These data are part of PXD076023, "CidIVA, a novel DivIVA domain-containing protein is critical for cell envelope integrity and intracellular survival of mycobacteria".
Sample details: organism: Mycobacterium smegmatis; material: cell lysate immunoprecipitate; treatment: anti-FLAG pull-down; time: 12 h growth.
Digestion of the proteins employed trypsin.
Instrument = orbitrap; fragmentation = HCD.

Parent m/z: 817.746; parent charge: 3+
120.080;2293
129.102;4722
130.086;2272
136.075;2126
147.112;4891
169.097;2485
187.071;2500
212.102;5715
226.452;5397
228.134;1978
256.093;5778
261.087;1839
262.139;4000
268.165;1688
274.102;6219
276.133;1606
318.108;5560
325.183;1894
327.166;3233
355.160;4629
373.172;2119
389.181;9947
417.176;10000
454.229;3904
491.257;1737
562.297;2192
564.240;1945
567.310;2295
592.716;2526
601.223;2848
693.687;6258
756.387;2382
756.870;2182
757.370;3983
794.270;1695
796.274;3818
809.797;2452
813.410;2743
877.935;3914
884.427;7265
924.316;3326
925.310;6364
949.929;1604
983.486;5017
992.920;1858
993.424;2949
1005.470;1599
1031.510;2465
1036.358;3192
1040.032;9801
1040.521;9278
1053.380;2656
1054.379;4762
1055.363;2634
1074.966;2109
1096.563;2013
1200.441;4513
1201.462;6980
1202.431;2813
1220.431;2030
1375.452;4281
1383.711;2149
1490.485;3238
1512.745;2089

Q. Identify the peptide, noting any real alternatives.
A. ADSVPNLEIETGEIVGAGHASATGR
Probability correct: 90%
Runners-up: none found

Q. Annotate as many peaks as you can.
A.
491.257  y5
562.297  y6
756.387  y8
884.427  y10
983.486  y11
1383.711  y15
1512.745  y16
756.870  y16²⁺
813.410  y17²⁺
877.935  y18²⁺
1040.032  y21²⁺
187.071  b2
274.102  b3
373.172  b4
1031.510  y21-NH3²⁺
256.093  b3-H2O
355.160  b4-H2O
228.134  internal VGA
454.229  internal PNLE
567.310  internal PNLEI
757.370  y16²⁺ 13C

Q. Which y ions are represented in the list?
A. y5, y6, y8, y10, y11, y15, y16, y17, y18 and y21.